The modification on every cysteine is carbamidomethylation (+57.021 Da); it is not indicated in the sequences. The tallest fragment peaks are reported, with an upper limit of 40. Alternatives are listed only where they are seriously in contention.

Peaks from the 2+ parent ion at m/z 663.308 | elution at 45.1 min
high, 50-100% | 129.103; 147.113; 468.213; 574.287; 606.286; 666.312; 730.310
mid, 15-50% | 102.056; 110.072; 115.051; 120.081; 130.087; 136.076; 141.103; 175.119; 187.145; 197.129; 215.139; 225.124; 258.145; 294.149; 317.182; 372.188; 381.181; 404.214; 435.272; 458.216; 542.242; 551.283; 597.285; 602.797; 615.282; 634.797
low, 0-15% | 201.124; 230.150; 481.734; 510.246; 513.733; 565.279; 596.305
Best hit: (-17.03)-QLEK(+114.04)DFSSM(+15.99)K 99%
Elemental formula: C56H88N14O21S
From protein: Large ribosomal subunit protein uL3 (RPL3, P39023)
Observed mass: 1324.601 Da
Residues whose order the peaks leave open: Q1-L2, E3-K4
Peak identities:
ion	m/z
imm E	102.056
imm F	120.081
y1-H2O+	129.103
y1-NH3+	130.087
y1+	147.113
a2+	197.129
b2+	225.124
y2-CH4SO+	230.150
y2+	294.149
y3-CH4SO+	317.182
y3+	381.181
y4-CH4SO+	404.214
y4+	468.213
y8-H2O++	542.242
y5-CH4SO+	551.283
b4+	596.305
y5+	615.282
y6-CH4SO+	666.312
y6+	730.310

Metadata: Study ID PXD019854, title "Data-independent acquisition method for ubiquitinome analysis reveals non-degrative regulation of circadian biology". The sample was prepared from Homo sapiens. The sample: strain: U2OS; material: cells; treatment: MG132 (proteasome inhibitor); dose: 10 µM; time: 4 h; medium: DMEM with 10% fetal bovine serum; extract: diGly (K-ε-GG) antibody enrichment; fraction: pool P2. Cleavage enzyme: trypsin. Setup: Q Exactive, HCD.